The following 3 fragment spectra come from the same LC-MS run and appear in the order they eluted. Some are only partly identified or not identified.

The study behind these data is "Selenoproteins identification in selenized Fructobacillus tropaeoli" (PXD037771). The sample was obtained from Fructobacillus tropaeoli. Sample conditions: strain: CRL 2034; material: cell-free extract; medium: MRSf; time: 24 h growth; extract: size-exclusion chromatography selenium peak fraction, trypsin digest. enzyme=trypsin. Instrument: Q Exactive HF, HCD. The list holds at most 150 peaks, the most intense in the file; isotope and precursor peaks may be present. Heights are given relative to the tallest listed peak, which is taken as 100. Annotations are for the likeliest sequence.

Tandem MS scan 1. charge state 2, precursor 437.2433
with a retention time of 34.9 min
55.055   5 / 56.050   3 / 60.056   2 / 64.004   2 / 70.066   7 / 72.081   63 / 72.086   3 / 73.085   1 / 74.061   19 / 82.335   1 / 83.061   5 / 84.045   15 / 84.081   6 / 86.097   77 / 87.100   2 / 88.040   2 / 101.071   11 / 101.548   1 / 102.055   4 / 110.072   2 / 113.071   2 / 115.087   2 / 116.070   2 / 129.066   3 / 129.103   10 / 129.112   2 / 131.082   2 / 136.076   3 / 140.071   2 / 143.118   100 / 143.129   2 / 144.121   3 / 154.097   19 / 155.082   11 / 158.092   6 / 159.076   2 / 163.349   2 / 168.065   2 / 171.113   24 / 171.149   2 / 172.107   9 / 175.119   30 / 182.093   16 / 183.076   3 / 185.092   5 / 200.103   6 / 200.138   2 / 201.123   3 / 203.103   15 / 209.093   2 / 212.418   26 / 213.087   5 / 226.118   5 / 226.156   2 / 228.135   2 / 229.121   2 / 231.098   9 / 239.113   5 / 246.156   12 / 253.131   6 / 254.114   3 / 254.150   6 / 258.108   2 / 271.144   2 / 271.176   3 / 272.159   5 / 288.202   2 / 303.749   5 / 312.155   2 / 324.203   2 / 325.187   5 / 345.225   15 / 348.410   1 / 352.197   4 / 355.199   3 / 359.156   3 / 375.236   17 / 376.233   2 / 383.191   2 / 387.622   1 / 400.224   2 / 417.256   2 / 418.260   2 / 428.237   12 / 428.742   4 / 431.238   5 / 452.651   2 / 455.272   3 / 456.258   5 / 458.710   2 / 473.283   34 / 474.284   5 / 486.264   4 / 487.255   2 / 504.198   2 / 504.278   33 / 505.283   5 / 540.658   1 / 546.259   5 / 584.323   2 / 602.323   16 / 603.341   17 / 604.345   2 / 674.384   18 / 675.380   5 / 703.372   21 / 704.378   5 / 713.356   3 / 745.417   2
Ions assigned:
y1 +R 175.119
y2 +L 288.202
y3 +S 375.236
y4 +E 504.278
y5 +V 603.341
y6 +A 674.384
y7 +A 745.417
b2 +QA 200.103
b3 +A 271.144
y1-NH3 158.092
y2-NH3 271.176
y4-H2O 486.264
y4-NH3 487.255
b2-H2O 182.093
b2-NH3 183.076
b3-H2O 253.131
b3-NH3 254.114
b4-H2O 352.197
a1 101.071
a2 172.107
precursor-H2O²⁺ 428.237
imm. V 72.081
imm. E-H2O 84.045
imm. L/I 86.097
imm. E 102.055
imm. R 129.112
imm. V iso1 73.085
imm. L/I iso1 87.100
precursor-H2O²⁺ iso1 428.742
y4 iso1 505.283
y5 iso1 604.345
Interpretation: QAAVESLR
Match confidence: very high
Elemental formula: C36H64N12O13
Mass error: +0.5 ppm
Bonds covered: 7 of 7
From protein: Cell surface protein (FTRO_0010670, A0A3F3GY07)
Protein's organism: Fructobacillus tropaeoli
Order not fixed by the main ion series: none

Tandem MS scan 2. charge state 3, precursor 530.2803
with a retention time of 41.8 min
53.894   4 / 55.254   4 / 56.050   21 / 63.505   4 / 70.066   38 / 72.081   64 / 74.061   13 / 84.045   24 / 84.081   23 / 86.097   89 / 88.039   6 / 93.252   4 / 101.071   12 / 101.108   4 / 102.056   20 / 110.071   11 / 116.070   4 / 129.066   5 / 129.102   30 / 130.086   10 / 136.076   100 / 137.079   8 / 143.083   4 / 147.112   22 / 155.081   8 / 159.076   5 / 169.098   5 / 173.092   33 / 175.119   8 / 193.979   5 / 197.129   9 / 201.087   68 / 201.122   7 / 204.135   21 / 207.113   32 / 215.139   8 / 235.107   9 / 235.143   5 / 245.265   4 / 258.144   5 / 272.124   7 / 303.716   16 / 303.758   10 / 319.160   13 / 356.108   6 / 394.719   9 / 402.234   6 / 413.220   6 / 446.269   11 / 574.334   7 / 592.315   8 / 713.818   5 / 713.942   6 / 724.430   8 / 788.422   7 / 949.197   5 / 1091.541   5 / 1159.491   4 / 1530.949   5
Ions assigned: no assignments
Interpretation: no peptide assigned

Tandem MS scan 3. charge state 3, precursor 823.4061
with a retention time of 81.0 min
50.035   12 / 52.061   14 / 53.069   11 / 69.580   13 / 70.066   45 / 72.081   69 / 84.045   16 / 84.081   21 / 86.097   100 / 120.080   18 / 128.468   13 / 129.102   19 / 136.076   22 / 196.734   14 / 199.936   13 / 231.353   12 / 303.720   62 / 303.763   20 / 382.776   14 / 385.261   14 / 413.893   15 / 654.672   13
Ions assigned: no assignments
Interpretation: unassigned